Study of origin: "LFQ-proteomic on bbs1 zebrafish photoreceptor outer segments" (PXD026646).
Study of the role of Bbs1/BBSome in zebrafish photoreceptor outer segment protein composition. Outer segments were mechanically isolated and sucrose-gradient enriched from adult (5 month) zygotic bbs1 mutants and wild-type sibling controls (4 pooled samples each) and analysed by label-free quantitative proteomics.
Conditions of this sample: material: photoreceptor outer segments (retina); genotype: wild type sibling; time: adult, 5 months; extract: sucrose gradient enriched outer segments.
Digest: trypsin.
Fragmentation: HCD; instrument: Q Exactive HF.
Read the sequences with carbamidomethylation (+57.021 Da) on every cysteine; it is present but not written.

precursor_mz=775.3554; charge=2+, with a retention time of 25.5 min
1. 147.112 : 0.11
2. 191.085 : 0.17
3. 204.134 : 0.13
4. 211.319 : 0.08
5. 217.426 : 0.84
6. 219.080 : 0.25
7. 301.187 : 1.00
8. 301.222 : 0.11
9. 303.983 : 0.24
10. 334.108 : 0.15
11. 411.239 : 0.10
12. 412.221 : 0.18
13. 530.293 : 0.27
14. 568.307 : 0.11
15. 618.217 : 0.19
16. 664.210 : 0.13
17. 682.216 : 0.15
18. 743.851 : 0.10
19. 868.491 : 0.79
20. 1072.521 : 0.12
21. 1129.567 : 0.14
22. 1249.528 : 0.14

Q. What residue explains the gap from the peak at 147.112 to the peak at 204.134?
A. Between the peaks lies a gap of 57.022, matching glycine (G), for which the residue mass is 57.021.

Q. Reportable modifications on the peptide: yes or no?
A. Yes, specifically oxidation on M1 and oxidation on M7.

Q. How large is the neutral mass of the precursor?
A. Mass (neutral) 1548.696 Da, computed as (m/z − 1.00728) × 2.

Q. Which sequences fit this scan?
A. M(ox)ADSGGM(ox)PQITQPGK
Probability: 0.99
Runners-up: nothing close

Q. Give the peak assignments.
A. 147.112: y1 | 191.085: a2 | 204.134: y2 | 219.080: b2 | 301.187: y3 | 334.108: b3 | 412.221: y4-NH3 | 530.293: y5 | 568.307: internal PQITQ | 618.217: b7-CH4SO | 664.210: b7-H2O | 682.216: b7 | 868.491: y8 | 1129.567: y11 | 1249.528: b12